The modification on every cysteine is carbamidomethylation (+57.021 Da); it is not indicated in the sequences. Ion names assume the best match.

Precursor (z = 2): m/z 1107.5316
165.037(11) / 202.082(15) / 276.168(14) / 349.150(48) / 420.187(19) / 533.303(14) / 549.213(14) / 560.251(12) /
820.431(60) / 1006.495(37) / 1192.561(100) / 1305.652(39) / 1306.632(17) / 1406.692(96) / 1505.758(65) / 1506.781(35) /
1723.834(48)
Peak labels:
- 276.168: y2 +TR
- 533.303: y5 +TGV
- 820.431: y8 +GMV
- 1006.495: y10 +AD
- 1192.561: y12 +GE
- 1305.652: y13 +L
- 1406.692: y14 +T
- 1505.758: y15 +V
- 1723.834: y17 +SM
- 202.082: b2 +NS
- 349.150: b3 +F
- 420.187: b4 +A
- 560.251: b6-H2O
Top candidate: NSFAASMVTLGEADGMVTGVTR
Probability correct: 99%
Calculated monoisotopic mass: 2213.0457 Da
Error: +1.4 ppm
Explained intensity: 88%
Cleavages seen: 12 of 21
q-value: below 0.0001
Protein: NADP-dependent malic enzyme (CCNA_03663, A0A0H3CFK2)
Location: 545-566
Species: Caulobacter vibrioides
Neutral mass: 2213.049 Da
Residues the ladder does not order: N1-S2, S6-M7, G11-E12, A13-D14, G15-V17, T18-V20, T21-R22

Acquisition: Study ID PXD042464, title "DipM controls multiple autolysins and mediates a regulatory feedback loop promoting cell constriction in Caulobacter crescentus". Species of origin: Caulobacter vibrioides. Conditions of this sample: strain: NA1000 derivative; material: cells; extract: anti-FLAG co-immunoprecipitation after formaldehyde crosslinking. Protease for the digest: trypsin. Peptides were fragmented with HCD and the spectra were recorded on Q Exactive Plus.